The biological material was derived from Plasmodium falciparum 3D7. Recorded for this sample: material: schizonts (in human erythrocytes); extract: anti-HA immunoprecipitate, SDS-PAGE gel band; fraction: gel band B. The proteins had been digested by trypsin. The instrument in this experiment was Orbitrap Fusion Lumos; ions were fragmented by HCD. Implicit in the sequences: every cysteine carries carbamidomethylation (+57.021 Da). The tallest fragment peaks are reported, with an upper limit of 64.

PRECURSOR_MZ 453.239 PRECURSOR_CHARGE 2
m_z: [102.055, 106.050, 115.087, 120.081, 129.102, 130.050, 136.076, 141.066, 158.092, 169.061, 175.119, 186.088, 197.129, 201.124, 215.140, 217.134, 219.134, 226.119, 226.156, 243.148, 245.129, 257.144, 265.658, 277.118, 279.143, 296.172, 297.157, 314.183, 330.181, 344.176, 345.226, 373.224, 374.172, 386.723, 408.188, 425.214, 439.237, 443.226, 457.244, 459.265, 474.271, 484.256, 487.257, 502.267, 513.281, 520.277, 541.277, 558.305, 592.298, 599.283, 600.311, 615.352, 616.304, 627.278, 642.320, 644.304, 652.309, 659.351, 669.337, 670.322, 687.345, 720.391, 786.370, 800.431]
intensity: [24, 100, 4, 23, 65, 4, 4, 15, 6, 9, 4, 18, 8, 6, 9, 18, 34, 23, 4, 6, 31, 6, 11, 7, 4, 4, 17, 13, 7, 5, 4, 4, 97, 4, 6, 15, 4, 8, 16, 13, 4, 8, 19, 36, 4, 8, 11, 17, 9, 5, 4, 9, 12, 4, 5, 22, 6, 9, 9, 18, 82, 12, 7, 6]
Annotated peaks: y1 +S = 106.050 | y2 +I = 219.134 | y5 +PFE = 592.298 | y6 +K = 720.391 | b2 +AN = 186.088 | b3 +K = 314.183 | b5 +PF = 558.305 | b6 +E = 687.345 | b6++ = 344.176 | b7 +I = 800.431 | y2-H2O = 201.124 | b2-NH3 = 169.061 | b3-H2O = 296.172 | b3-NH3 = 297.157 | b5-NH3 = 541.277 | b6-H2O = 669.337 | b6-NH3 = 670.322 | a2 = 158.092 | a6 = 659.351 | internal PF-CO = 217.134 | internal KP = 226.156 | internal PF = 245.129 | internal FE = 277.118 | internal KPF = 373.224 | internal PFE = 374.172 | internal PFEI = 487.257 | internal KPFE = 502.267 | imm. E = 102.055 | imm. F = 120.081
Putative peptide: ANKPFEIS
Reliability: fairly confident
Modified residues: none | Chemical formula: C41H64N10O13 | Calculated mass: 904.4654 Da | Bond coverage: 5 of 7 | Source protein: Serine-repeat antigen protein 6 (SERA6, Q9TY96) | Protein positions: 395-402 | Species: Plasmodium falciparum | Termini: one end was not made by the enzyme | Residues the ladder does not order: A1-N2, P4-F5